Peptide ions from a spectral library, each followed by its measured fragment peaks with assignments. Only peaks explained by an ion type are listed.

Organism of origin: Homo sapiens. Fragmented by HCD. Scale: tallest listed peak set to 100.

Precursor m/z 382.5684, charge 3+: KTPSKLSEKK
101.108; 3 "a1"
129.102; 100 "y1-H2O"
130.087; 13 "y1-NH3"
147.113; 17 "y1"
199.107; 2 "b4-NH3²⁺"
212.138; 3 "b2-H2O"
213.123; 4 "b2-NH3"
230.150; 3 "b2"
257.199; 2 "y2-H2O"
275.207; 12 "y2"
302.685; 2 "y5²⁺"
306.186; 1 "y8³⁺"
313.187; 11 "internal PSK"
376.567; 2 "precursor-H2O³⁺"
376.893; 13 "precursor-NH3³⁺"
410.250; 1 "y7²⁺"
414.234; 1 "b4"
426.269; 4 "internal PSKL"
449.776; 6 "y8-H2O²⁺"
458.776; 38 "y8²⁺"
473.274; 2 "y4-H2O"
491.282; 21 "y4"
500.298; 8 "b9²⁺"
500.791; 6 "y9-NH3²⁺"
509.302; 13 "y9²⁺"
542.329; 3 "b5"
586.356; 2 "y5-H2O"
604.369; 11 "y5"
642.344; 2 "internal PSKLSE"
732.468; 6 "y6"
819.495; 9 "y7"
871.487; 2 "b8"
Match probability: 99%